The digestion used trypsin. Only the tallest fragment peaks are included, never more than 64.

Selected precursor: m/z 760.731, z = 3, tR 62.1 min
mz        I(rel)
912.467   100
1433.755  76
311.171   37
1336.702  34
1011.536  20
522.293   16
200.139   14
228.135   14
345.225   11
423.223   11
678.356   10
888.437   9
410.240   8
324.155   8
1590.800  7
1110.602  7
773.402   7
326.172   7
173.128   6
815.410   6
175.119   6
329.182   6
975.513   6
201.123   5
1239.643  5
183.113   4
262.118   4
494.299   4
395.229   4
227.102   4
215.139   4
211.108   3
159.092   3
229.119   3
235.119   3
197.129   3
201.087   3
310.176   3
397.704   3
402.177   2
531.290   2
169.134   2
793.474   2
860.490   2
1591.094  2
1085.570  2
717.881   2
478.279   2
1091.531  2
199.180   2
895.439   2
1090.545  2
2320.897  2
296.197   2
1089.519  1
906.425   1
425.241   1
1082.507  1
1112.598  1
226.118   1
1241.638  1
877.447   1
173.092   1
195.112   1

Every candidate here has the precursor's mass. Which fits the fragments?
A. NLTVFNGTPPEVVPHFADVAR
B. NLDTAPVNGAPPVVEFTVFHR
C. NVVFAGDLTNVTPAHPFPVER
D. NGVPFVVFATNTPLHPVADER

A - NLTVFNGTPPEVVPHFADVAR. Matched b and y ions: 13 for A, 2 for B, 2 for C and 1 for D.

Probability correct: 0.99
Assigned peaks: int. VP-28 169.134; int. TV-28 173.128; y1 175.119; int. TV-18 183.113; int. PP 195.112; int. VP 197.129; a2 200.139; int. TV 201.123; b2-17 211.108; int. LT 215.139; int. PE 227.102; b2 228.135; int. EV 229.119; int. PH 235.119; int. FN 262.118; int. VVP 296.197; b3-18 311.171; int. PPE 324.155; int. PEV 326.172; b3 329.182; y3 345.225; b4-18 410.240; int. PPEV 423.223; int. PEVV 425.241; int. PPEVV 522.293; y5 531.290; y6 678.356; y7 815.410; y8-17 895.439; y8 912.467; y9 1011.536; y10 1110.602; y11 1239.643; y12 1336.702; y13 1433.755